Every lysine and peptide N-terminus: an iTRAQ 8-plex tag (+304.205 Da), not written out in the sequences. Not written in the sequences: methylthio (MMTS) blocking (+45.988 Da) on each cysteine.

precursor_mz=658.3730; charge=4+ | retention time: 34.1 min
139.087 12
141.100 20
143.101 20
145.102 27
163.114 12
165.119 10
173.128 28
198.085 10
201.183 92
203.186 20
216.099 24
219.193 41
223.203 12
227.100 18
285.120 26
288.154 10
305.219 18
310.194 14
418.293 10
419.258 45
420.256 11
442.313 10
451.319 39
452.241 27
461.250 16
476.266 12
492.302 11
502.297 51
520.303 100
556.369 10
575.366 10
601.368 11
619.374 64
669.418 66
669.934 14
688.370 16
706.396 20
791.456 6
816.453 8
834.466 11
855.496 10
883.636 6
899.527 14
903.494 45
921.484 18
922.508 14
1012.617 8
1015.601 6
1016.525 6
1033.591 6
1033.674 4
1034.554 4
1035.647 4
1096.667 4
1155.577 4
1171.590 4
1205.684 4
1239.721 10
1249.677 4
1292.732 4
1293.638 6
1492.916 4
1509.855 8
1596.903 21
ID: NTVSQSISGDPEIDKK
Reliability: high
Modified residues: only the fixed ones | Chemical formula: C92[13C]21H192N29[15N]3O38 | Intensity explained: 49% | Bond coverage: 12 of 15 | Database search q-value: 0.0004 | Order taken from the database: G9-D10, P11-E12, I13-D14
Fragment assignments: b2+ at 520.30 | y6++ at 669.42 | b3+ at 619.37 | b2-H2O+ at 502.30 | b1+ at 419.26 | b6-H2O+ at 903.49 | y1+ at 451.32 | SQ internal at 216.10 | y9+ at 1596.90 | b4+ at 706.40 | b6+ at 921.48 | a2+ at 492.30 | b3-H2O+ at 601.37 | b5+ at 834.47 | TVS internal at 288.15 | y2++ at 442.31 | y4++ at 556.37 | y10++ at 855.50 | y8+ at 1509.86 | b5-H2O+ at 816.45 | y2+ at 883.64 | b10+ at 1293.64

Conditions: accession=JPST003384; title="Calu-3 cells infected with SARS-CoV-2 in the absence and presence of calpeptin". Sample origin: Homo sapiens. Sample conditions: strain: Calu-3; material: cells. Digestion was done with trypsin. Measured on TripleTOF 5600.